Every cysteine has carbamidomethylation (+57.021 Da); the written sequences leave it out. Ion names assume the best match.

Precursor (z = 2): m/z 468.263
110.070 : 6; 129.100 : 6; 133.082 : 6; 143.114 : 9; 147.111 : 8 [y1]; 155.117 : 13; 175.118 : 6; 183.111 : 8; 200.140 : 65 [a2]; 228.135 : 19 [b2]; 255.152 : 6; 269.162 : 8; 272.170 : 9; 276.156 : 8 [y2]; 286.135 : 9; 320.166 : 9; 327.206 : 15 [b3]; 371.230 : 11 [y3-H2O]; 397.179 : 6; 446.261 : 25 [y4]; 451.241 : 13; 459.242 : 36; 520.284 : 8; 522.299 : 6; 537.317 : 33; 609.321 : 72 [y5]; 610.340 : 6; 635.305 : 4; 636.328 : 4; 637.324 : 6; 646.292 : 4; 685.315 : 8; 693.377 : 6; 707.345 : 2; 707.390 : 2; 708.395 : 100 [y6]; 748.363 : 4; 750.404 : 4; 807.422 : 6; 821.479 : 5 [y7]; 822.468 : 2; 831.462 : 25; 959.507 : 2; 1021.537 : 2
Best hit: NLVYGLEK
Confidence: firm
Molecular formula: C43H70N10O13 | Theoretical neutral mass: 934.5124 Da | Share of listed intensity explained: 54% | Cleavages seen: 6 of 7 | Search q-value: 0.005 | From protein: Dihydrodipicolinate reductase-like protein CRR1, chloroplastic isoform X1 (LOC101508221, A0A1S2XYT7)

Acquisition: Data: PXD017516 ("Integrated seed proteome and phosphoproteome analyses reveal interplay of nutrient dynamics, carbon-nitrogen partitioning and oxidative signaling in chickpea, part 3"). Sample from Cicer arietinum. The proteins had been digested by trypsin. Spectra were acquired on TripleTOF 6600.